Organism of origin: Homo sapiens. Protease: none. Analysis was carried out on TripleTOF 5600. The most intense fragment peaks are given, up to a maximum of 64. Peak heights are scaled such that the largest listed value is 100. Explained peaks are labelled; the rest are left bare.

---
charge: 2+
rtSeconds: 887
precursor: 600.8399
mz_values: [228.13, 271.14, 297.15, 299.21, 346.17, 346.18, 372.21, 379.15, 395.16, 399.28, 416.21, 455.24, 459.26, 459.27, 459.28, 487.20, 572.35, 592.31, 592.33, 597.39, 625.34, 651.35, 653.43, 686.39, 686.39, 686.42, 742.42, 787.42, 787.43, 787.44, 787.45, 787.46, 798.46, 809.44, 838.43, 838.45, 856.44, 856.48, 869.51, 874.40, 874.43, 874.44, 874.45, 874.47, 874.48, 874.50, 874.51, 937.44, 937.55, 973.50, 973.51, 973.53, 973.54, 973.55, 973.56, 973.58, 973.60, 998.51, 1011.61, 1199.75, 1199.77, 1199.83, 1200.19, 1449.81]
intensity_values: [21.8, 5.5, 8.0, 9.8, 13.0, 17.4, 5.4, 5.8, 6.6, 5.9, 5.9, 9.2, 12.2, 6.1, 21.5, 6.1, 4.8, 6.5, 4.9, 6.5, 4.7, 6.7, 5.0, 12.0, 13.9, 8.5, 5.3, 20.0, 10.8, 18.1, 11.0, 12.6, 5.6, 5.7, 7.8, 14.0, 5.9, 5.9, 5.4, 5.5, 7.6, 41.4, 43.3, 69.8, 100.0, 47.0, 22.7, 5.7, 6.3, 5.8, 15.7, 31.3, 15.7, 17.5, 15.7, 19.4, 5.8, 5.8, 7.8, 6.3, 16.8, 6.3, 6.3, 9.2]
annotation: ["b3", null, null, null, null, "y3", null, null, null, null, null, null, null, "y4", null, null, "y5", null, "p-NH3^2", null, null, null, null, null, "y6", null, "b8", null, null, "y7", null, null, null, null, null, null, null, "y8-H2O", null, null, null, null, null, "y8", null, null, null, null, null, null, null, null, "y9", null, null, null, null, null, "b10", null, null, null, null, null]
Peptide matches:
- AGVVSTNLIRNG (almost certain, 99%)
Mods: none | Molecular formula: C50H89N17O17 | Calculated monoisotopic mass: 1199.6622 Da | Precursor error: +2.5 ppm | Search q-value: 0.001 | Protein: HLA class II histocompatibility antigen, DP beta 1 chain (HLA-DPB1, P04440) | Species: Homo sapiens | Neutral mass: 1199.665 Da | Order not shown by the fragments: A1-V3, N11-G12